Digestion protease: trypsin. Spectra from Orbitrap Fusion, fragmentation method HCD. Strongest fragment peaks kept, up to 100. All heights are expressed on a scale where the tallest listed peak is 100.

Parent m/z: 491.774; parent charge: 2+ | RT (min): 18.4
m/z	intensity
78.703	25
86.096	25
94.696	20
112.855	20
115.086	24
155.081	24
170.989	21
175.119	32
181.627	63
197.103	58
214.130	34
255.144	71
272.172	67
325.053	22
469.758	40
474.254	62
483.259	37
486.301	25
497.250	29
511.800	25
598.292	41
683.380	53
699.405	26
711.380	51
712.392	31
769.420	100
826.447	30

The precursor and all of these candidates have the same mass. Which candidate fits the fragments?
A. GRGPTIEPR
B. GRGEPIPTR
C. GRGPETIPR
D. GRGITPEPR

C, sequence GRGPETIPR.

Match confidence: very high, 99%
Ions assigned: imm. L/I = 86.096, int GP = 155.081, y1 = 175.119, b2-NH3 = 197.103, b2 = 214.130, y2-NH3 = 255.144, y2 = 272.172, precursor-NH3^2 = 483.259, y4 = 486.301, b5 = 497.250, b6 = 598.292, a7 = 683.380, b7 = 711.380, y6 = 712.392, y7 = 769.420